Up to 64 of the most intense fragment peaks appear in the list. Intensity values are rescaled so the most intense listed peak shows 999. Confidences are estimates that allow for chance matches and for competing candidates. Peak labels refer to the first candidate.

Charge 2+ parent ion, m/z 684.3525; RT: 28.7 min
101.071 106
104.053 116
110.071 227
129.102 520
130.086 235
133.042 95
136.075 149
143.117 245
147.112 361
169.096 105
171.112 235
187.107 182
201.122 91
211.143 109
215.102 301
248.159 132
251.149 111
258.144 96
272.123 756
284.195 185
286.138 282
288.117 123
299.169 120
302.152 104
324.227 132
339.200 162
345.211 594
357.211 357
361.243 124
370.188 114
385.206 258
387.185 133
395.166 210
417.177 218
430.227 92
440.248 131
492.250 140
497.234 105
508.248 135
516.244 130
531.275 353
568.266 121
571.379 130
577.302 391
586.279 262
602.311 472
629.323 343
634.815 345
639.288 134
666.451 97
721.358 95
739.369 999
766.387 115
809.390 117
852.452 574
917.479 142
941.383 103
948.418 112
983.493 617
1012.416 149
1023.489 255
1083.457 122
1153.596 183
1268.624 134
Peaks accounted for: y1 +K at 147.112 | y2 +T at 248.159 | y3 +P at 345.211 | y5 +GE at 531.275 | y6 +A at 602.311 | y7 +H at 739.369 | y7 2+ at 370.188 | y8 +I at 852.452 | y9 +M at 983.493 | y9 2+ at 492.250 | y11 +GL at 1153.596 | y11 2+ at 577.302 | y12 +D at 1268.624 | y12 2+ at 634.815 | b2 +VD at 215.102 | b3 +G at 272.123 | b4 +L at 385.206 | b5 +M at 516.244 | b6 +I at 629.323 | b7 +H at 766.387 | b10 +AGE at 1023.489 | y1-H2O at 129.102 | y1-NH3 at 130.086 | y7-H2O at 721.358 | a2 at 187.107 | a4 at 357.211 | int GL-CO at 143.117 | int GL at 171.112 | int IH at 251.149 | int DGL at 286.138 | int GLM at 302.152 | int HAGE at 395.166 | int DGLM at 417.177 | imm(M) at 104.053 | imm(H) at 110.071
Peptide: VDGLMIHAGEPTK
Confidence in the match: confident
PTMs: none; Calculated mass: 1366.6915 Da; Share of listed intensity explained: 74%; Bonds covered: 11 of 12; Source protein: 40S ribosomal protein S3 (LOC116301252, A0A6P8IHX1); Location: 153-165; Residues the ladder does not order: G9-E10

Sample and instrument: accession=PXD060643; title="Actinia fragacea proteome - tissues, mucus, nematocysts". The sample originates from Actinia fragacea. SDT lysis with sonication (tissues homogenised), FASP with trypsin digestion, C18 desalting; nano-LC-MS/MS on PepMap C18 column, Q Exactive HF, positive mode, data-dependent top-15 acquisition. Experimental condition: extract: SDT buffer protein extract, trypsin digest. Protease: trypsin. The fragmentation method was HCD, and the measurements were made on Q Exactive HF.